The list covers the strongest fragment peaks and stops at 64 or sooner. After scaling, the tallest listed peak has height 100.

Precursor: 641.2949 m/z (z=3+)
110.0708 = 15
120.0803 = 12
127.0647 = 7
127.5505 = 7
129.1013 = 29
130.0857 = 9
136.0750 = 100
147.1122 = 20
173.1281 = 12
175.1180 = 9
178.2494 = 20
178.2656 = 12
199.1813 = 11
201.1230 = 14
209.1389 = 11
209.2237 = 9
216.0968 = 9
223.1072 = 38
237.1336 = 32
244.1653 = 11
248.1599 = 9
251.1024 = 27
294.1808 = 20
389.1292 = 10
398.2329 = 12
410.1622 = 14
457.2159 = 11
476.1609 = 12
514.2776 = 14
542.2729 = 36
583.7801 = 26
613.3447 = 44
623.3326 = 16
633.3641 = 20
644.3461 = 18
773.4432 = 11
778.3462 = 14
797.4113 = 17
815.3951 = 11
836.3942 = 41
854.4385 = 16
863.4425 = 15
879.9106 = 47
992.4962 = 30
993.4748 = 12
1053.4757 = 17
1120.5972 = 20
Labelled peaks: 120.0803 [F immonium], 129.1013 [y1-H2O], 130.0857 [y1-NH3], 136.0750 [Y immonium], 147.1122 [y1], 223.1072 [a2], 251.1024 [b2], 294.1808 [y2], 389.1292 [internal-SDAD], 633.3641 [y5], 836.3942 [y14^2+], 863.4425 [y7], 879.9106 [y15^2+], 992.4962 [y8], 1120.5972 [y9]
Top candidate: YSSDADYKETEPIEFK - almost certain, 99%
Mods: none; Theoretical neutral mass: 1920.8629 Da; Explained intensity: 47%; Order not fixed by the main ion series: S3-Y7, T10-E11, P12-E14

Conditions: Conditions of this sample: organism: Saccharomyces cerevisiae. Proteins were cut into peptides with trypsin. Method used for fragmentation: HCD.